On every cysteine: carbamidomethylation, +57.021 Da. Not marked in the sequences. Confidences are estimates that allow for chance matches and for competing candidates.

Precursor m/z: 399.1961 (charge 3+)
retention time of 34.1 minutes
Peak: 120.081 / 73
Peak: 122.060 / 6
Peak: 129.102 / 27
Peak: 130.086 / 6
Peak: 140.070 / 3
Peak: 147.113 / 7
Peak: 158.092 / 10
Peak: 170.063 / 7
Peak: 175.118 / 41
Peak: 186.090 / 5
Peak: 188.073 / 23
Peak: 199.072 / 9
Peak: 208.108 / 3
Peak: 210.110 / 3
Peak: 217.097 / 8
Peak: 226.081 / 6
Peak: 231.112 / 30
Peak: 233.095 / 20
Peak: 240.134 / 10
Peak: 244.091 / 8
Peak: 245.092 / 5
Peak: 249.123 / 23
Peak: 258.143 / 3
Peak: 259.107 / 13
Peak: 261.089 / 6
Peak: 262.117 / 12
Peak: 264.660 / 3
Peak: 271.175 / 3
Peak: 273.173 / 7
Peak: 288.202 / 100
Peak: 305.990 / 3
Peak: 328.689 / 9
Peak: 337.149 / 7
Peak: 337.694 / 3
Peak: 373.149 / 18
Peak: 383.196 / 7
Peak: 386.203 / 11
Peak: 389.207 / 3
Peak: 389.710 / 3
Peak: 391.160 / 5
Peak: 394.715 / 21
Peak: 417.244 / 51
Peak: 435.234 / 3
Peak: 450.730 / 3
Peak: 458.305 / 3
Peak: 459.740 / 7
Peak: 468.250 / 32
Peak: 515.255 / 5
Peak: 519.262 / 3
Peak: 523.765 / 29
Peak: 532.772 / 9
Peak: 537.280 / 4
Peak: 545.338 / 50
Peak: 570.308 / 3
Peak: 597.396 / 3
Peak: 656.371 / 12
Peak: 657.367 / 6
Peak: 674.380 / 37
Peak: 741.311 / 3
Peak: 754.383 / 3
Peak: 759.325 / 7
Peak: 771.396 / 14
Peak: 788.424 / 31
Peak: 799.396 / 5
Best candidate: MEFNEKELR
Assignment confidence: 99%
Modifications: none
Intensity explained: 72%
Bond coverage: 8 of 8
Protein match: Dynamin-3 (DNM3, Q9UQ16)
Position in protein: 377-385
Fragment ions: 120.081 Imm-F; 158.092 y1-NH3+; 175.118 y1+; 226.081 internal-NE-H2O; 233.095 a2+; 240.134 internal-EK-H2O; 244.091 internal-NE; 258.143 internal-EK; 261.089 b2+; 262.117 internal-FN; 264.660 y4-NH3++; 271.175 y2-NH3+; 273.173 y4++; 288.202 y2+; 328.689 y5-H2O++; 337.694 y5++; 373.149 internal-EFN-H2O; 386.203 y6-NH3++; 391.160 internal-EFN; 394.715 y6++; 417.244 y3+; 459.740 y7-NH3++; 468.250 y7++; 523.765 y8-H2O++; 532.772 y8++; 545.338 y4+; 656.371 y5-H2O+; 674.380 y5+; 771.396 y6-NH3+; 788.424 y6+

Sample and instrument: The sample was obtained from Homo sapiens. Digested with trypsin. Fragmentation type: HCD.